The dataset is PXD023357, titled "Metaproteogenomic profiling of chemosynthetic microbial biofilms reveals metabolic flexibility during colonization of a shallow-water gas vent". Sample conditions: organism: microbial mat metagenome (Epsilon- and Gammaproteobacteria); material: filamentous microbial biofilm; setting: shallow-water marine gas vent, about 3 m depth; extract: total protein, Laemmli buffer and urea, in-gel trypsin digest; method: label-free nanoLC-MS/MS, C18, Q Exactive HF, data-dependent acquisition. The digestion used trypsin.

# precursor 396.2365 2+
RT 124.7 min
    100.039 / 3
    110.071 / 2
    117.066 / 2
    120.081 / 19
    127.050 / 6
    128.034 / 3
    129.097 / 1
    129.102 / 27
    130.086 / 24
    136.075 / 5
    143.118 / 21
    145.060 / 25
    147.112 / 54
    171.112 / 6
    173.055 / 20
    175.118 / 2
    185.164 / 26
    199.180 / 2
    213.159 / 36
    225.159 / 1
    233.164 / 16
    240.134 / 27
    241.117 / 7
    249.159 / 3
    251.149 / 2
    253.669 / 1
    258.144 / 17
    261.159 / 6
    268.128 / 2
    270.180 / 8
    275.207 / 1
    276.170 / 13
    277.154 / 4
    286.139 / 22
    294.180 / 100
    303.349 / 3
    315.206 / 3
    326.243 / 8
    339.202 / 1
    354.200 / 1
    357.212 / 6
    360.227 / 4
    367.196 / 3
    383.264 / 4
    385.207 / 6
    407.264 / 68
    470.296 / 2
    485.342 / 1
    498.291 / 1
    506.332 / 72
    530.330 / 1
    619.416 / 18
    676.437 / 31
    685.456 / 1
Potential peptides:
1. N(deam)GLVLFK: 0.99
Mods: deamidation on N1
Error: -0.6 ppm
Order taken from the database: none
Fragment ions: y1 (147.112); y2 (294.180); y3 (407.264); y4 (506.332); y4^2 (253.669); y5 (619.416); y6 (676.437); b2 (173.055); b3 (286.139); b4 (385.207); b5 (498.291); y1-H2O (129.102); y1-NH3 (130.086); y2-H2O (276.170); y2-NH3 (277.154); b3-H2O (268.128); b4-H2O (367.196); a2 (145.060); a3 (258.144); a4 (357.212); a5 (470.296); int GL-CO (143.118); int GL (171.112); int LV-CO (185.164); int LV (213.159); int LF-CO (233.164); int LF (261.159); int GLV (270.180); int LVL (326.243); int VLF (360.227); int GLVL (383.264); immonium F (120.081)